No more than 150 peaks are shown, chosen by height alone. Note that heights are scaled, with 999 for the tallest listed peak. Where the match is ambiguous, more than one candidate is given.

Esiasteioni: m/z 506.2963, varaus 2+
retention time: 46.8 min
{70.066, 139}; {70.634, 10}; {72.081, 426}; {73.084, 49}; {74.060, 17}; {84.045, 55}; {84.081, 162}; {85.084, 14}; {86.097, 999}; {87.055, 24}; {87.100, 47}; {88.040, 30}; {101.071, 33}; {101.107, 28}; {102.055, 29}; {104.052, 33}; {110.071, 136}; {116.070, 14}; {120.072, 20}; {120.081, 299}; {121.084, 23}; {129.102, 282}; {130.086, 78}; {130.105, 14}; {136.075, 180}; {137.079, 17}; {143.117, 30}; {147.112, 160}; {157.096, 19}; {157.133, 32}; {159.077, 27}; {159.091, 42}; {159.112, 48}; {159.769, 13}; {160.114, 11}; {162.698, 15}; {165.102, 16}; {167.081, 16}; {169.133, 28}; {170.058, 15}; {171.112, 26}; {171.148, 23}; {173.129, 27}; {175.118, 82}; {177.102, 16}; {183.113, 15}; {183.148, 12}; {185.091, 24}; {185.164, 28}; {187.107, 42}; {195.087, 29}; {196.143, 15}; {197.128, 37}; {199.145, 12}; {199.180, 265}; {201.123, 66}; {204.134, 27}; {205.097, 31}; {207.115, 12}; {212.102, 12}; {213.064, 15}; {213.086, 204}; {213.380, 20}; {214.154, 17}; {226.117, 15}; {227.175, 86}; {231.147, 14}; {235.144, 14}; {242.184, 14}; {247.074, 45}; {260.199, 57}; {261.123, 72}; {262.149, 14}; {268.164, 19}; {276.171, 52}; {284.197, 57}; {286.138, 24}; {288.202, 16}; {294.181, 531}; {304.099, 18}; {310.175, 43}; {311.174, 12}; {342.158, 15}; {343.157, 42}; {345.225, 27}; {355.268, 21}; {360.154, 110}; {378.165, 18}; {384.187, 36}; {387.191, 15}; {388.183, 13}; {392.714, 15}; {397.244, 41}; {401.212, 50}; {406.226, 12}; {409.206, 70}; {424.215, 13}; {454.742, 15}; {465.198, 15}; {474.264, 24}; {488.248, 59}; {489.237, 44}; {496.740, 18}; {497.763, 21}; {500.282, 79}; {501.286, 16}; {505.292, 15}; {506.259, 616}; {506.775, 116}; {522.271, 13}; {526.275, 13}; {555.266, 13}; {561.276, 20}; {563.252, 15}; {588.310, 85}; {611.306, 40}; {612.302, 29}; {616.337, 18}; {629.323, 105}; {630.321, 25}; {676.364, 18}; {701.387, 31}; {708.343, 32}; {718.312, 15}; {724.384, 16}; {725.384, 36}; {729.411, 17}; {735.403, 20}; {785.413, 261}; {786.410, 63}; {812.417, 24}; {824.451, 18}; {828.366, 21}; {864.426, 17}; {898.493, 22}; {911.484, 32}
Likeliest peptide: LLGVEVPER, 99%
Mass error: +2.0 ppm; Bond coverage: 7 of 8; Measured neutral mass: 1010.578 Da; Order taken from the database: P7-E8
Explained peaks: imm P = 70.066, imm V = 72.081, imm V 13C = 73.084, imm E-H2O = 84.045, imm L/I = 86.097, imm L/I 13C = 87.100, imm E = 102.055, y1 = 175.118, a2 = 199.180, b2 = 227.175, b3 = 284.197, GVE internal = 286.138, y3-NH3 = 384.187, y3 = 401.212, y4 = 500.282, y4 13C = 501.286, y5 = 629.323, y5 13C = 630.321, y7 = 785.413, y7 13C = 786.410, y8 = 898.493

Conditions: The sample was taken from Maribacter sp. MAR_2009_72. Experimental condition: strain: MAR_2009_72 (DSM 29384); material: cells; medium: HaHa_100V with 0.3 g/L casamino acids; treatment: galactose; dose: 2 g/L; time: harvest at OD600 0.25. Digestion of the proteins employed trypsin. Recorded with HCD fragmentation (instrument: Q Exactive HF).